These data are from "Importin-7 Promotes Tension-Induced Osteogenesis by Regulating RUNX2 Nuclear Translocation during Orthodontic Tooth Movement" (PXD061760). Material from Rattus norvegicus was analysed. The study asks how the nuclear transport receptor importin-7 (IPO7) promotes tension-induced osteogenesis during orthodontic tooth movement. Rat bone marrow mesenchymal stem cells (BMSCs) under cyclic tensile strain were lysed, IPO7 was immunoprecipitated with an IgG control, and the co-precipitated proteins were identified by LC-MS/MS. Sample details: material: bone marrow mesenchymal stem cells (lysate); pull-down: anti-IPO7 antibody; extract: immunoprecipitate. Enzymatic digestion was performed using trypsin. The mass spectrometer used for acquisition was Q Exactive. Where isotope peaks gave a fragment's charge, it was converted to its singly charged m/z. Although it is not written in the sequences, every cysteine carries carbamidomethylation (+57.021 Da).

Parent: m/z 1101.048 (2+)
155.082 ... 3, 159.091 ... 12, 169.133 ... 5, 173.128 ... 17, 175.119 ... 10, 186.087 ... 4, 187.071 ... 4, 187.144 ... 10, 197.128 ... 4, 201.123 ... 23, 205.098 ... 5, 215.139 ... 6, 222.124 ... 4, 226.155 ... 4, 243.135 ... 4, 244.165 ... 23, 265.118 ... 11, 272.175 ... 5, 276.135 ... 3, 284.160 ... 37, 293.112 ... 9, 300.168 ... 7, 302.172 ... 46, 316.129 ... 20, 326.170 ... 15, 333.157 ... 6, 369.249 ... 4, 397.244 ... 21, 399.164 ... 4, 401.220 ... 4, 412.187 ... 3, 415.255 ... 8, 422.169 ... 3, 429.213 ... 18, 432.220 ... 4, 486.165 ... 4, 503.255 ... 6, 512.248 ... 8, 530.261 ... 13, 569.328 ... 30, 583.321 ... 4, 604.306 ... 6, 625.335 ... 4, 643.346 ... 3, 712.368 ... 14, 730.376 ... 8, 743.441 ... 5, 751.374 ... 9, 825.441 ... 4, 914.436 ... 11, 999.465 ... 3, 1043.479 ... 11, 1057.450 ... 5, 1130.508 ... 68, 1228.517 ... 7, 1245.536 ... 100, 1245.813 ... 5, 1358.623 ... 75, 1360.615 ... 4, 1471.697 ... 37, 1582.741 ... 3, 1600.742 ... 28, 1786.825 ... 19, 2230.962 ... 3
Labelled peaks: {"y1+ +R": 175.119, "y3+ +EQ": 432.220, "y4+ +A": 503.255, "y5+ +T": 604.306, "y6+ +F": 751.374, "y7+ +Y": 914.436, "y8+ +E": 1043.479, "y9+ +S": 1130.508, "y10+ +N[Deamidated]": 1245.536, "y11+ +I": 1358.623, "y12+ +I": 1471.697, "y13+ +E": 1600.742, "y14+ +W": 1786.825, "b2+ +TV": 201.123, "b3+ +T": 302.172, "b4+ +I": 415.255, "b6+ +WE": 730.376, "y10-NH3+": 1228.517, "y13-H2O+": 1582.741, "b3-H2O+": 284.160, "b4-H2O+": 397.244, "b5-H2O+": 583.321, "b6-H2O+": 712.368, "b7-H2O+": 825.441, "a2+": 173.128, "internal TI-CO": 187.144, "internal TI-H2O": 197.128, "internal TI": 215.139, "internal EI": 243.135, "internal EY-CO": 265.118, "internal IW-CO": 272.175, "internal EY": 293.112, "internal IW": 300.168, "internal WE": 316.129, "internal TIW": 401.220, "internal YFT": 412.187, "internal IWE": 429.213, "internal TIWE": 530.261, "imm(W)": 159.091}
Ranking:
1. TVTIWEIIN[Deamidated]SEYFTAEQR, 0.90
Chemical formula: C100H149N23O33
Calculated mass: 2200.0688 Da
Share of listed intensity explained: 81%
Bonds covered: 15 of 17
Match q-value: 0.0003
Precursor neutral mass: 2200.081 Da